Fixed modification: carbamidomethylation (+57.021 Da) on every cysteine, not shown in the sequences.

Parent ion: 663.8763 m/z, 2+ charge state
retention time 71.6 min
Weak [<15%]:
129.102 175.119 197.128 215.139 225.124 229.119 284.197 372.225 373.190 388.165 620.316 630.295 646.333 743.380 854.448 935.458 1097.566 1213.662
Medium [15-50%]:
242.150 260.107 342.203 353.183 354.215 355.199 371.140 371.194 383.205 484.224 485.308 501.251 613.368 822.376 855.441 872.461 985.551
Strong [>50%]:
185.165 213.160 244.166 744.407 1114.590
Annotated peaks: y2 (244.166), y3 (372.225), y4 (485.308), y5 (613.368), y6 (744.407), y7 (872.461), y8 (985.551), y9 (1114.590), y10 (1213.662), b2 (213.160), b3 (342.203), y1-H2O (129.102), y3-H2O (354.215), y3-NH3 (355.199), y7-NH3 (855.441), y9-NH3 (1097.566), a2 (185.165), internal-VE (229.119), internal-LQ (242.150), internal-QM (260.107), internal-ELQ-H2O (353.183), internal-ELQ (371.194), internal-LQM (373.190), internal-QMQ (388.165), internal-LQMQ (501.251)
Candidate sequences:
* IVELQMQIQPK | almost certain
Mods: none; Calculated mass: 1325.7377 Da; Precursor mass error: +0.3 ppm; Share of listed intensity explained: 77%; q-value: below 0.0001; Stretches of unproven order: P10-K11

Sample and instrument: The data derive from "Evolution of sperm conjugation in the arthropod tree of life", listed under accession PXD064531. Conditions of this sample: organism: Cuerna striata; material: spermatostyles (pooled from several males); extract: SDS-PAGE gel slice, in-gel tryptic digest; fraction: gel slice 2. The peptides come from proteins digested with trypsin. The data come from Orbitrap Fusion Lumos.